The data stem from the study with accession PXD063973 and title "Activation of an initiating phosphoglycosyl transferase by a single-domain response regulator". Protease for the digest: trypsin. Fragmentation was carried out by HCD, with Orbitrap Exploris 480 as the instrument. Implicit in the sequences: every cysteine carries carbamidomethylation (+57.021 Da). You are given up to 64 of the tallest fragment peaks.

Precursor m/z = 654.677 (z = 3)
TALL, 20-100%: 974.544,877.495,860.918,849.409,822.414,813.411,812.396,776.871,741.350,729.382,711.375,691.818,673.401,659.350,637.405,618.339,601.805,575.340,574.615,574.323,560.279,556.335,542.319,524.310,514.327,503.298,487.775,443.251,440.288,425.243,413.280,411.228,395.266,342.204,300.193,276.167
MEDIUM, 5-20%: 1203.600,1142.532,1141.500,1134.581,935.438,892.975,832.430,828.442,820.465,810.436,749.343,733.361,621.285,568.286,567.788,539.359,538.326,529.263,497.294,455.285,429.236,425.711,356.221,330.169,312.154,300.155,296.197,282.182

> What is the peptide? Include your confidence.
#1 GTGVDVTVVCPGFVATNIR (confident)

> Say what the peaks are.
282.182 [VTV-H2O internal], 300.193 [VTV internal], 487.775 [y9(2+)], 503.298 [y4], 529.263 [b6], 567.788 [y10(2+)], 568.286 [y10(2+) 13C], 574.323 [y5], 673.401 [y6], 711.375 [b8-H2O], 729.382 [b8], 810.436 [b9-H2O], 820.465 [y7], 828.442 [b9], 877.495 [y8], 974.544 [y9], 1134.581 [y10], 1142.532 [b12]
Probable second peptide in the scan: NAHSATTWSGQYVGGAEAR, 3+, precursor 654.97. Ions: 560.279 [y6], 659.350 [y7], 822.414 [y8], 1141.500 [b11]